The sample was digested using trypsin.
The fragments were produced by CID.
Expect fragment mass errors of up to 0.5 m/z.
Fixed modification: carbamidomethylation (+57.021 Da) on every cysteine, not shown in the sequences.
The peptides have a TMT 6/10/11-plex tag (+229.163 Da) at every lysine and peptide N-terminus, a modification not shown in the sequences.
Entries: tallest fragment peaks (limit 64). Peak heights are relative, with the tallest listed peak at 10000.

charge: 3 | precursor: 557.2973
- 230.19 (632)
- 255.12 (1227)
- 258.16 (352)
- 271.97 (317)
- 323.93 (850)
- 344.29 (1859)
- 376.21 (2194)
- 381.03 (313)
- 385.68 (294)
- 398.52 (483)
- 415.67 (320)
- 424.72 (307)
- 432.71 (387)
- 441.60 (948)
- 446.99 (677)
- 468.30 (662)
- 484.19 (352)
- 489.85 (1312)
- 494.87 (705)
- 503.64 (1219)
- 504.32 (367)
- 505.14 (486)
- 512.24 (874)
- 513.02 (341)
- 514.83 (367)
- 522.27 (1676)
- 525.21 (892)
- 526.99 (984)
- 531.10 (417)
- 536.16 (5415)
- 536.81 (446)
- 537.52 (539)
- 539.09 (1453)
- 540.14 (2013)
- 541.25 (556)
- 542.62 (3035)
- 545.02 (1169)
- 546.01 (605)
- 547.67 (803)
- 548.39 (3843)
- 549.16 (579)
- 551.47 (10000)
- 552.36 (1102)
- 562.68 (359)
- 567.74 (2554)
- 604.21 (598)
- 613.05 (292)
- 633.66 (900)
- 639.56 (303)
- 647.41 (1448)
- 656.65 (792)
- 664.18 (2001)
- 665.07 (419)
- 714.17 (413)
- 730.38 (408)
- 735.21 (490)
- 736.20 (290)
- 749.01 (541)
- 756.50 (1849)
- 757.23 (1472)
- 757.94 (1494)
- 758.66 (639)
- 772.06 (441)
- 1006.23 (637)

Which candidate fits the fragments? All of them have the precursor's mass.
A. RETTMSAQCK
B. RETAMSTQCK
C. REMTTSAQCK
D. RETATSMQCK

C; REMTTSAQCK.

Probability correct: 99%
Annotation: 376.21 [y1]; 424.72 [b5++]; 468.30 [b6++]; 503.64 [b7++ or y7-H2O++]; 536.16 [y2]; 551.47 [parent-H2O+++]; 567.74 [b8++]; 633.66 [y9-H2O++]; 664.18 [y3]; 665.07 [y3 M+1]; 735.21 [y4]; 736.20 [y4 M+1]